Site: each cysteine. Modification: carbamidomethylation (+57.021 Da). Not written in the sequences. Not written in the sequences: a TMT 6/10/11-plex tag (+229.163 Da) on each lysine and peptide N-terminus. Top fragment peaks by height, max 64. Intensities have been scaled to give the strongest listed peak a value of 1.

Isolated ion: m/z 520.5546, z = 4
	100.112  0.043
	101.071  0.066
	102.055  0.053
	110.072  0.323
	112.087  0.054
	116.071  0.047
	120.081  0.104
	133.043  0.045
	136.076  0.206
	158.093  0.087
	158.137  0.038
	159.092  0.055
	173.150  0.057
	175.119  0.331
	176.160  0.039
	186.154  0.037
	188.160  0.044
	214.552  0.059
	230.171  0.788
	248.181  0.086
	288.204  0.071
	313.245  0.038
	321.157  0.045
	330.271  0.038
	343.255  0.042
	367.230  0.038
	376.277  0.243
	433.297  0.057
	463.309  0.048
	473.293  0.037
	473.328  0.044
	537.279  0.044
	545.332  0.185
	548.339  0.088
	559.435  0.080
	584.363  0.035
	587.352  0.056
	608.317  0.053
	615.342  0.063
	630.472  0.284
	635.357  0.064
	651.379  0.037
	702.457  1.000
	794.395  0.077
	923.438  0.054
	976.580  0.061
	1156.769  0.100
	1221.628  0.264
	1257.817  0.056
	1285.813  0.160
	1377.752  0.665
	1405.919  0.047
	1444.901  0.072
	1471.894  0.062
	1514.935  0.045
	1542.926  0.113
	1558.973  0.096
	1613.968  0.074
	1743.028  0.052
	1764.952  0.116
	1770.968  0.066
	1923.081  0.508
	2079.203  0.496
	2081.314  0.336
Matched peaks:
| m/z | ion |
|---|---|
| 101.071 | Imm-Q |
| 102.055 | Imm-E |
| 112.087 | Imm-R-NH3 |
| 136.076 | Imm-Y |
| 158.093 | y1-NH3 |
| 159.092 | Imm-W |
| 175.119 | y1 |
| 230.171 | whole tag |
| 321.157 | y2-NH3 |
| 537.279 | y4 |
| 559.435 | a1 |
| 584.363 | int. PKE |
| 608.317 | y5 |
| 702.457 | b2 |
| 794.395 | y6 |
| 923.438 | y7 |
| 1156.769 | b4 |
| 1257.817 | a5 |
| 1285.813 | b5 |
| 1377.752 | y9 |
| 1471.894 | b6 |
| 1514.935 | a7 |
| 1542.926 | b7 |
| 1613.968 | b8 |
| 2079.203 | parent |
Potential peptides:
* KDPKEWAAQYR	99%
Mods: only the fixed ones
Formula: C87[13C]12H154N21[15N]3O24
Monoisotopic mass: 2078.1881 Da
Explained intensity: 55%
Bonds covered: 7 of 10
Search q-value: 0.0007
Source protein: Melanoma-associated antigen D2 (MAGED2, Q9UNF1)
Observed mass: 2078.189 Da
Residues the ladder does not order: K1-D2, P3-K4, Q9-Y10

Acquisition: Species sampled: Homo sapiens. Sample conditions: strain: iPSC line with NKX2-1 GFP and SFTPC tdTomato reporters; material: iPSC-derived alveolar epithelial type 2 cells; genotype: doxycycline-inducible KRAS G12D in AAVS1; extract: whole proteome; tmt mix: doxycycline vs vehicle. For digestion, trypsin was used. Which instrument? Q Exactive HF-X. Note that fragments of known charge are reported as if singly charged.